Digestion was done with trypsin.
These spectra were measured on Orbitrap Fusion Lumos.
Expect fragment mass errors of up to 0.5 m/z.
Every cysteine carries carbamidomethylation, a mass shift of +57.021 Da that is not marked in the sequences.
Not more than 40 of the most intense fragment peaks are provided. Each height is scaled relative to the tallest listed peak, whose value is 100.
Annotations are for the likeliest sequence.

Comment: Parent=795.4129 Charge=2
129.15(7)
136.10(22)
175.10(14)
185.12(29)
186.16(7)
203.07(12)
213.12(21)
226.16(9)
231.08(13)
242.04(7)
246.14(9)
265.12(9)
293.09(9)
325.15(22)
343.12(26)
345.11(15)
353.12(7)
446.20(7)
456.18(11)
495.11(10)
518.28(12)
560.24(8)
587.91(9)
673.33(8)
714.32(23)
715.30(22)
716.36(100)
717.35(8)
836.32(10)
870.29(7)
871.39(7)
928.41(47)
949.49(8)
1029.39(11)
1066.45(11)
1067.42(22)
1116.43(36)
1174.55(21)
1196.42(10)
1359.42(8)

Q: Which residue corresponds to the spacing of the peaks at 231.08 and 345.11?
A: The spacing of 114.03 matches asparagine (N), whose residue mass is 114.04.

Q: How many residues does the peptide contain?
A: It contains 14 residues.

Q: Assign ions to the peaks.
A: 175.10 y1+; 246.14 y2+; 560.24 y5+; 673.33 y6+; 836.32 y7+; 949.49 y8+; 1174.55 y10+; 587.91 y10++; 231.08 b2+; 345.11 b3+; 213.12 b2-H2O+; 495.11 b5-H2O+; 203.07 a2+; 136.10 imm Y

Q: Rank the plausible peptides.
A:
* VMNAPQLYIGQEAR (confidence 99%)